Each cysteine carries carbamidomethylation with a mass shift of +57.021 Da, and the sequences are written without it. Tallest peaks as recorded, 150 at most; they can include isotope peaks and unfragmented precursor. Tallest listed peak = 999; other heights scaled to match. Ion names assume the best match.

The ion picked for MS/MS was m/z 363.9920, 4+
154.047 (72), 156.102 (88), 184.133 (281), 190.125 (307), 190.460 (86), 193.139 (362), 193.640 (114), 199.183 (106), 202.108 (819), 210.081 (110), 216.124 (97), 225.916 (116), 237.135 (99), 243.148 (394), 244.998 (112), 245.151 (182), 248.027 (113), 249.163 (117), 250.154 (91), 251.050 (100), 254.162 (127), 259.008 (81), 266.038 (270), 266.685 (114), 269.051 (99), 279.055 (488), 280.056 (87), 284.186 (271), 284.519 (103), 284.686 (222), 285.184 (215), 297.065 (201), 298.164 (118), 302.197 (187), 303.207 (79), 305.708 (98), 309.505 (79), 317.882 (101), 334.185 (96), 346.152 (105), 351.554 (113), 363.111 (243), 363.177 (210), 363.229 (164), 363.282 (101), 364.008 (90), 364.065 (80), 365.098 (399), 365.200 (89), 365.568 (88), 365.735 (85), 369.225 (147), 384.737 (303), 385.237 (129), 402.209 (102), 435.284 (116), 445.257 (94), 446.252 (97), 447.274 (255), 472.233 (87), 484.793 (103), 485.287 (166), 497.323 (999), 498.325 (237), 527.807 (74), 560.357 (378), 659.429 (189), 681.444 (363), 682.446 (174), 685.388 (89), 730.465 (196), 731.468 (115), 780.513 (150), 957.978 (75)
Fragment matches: 249.163 -> y4(2+), 305.708 -> y5(2+), 447.274 -> b4, 497.323 -> y4, 498.325 -> y4 13C, 560.357 -> b5, 659.429 -> internal PVHLIV, 681.444 -> y6, 682.446 -> y6 13C, 780.513 -> y7
Suggested sequence: LPVHLIVALPRPK
Estimated confidence: 99%
Mods: none
Calculated mass: 1451.9340 Da
Backbone bonds with an ion: 6 of 12
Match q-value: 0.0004
Neutral mass: 1451.939 Da

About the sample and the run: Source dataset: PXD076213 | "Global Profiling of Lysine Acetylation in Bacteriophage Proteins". enzyme=trypsin. Fragment spectra were generated by HCD and measured on Q Exactive HF.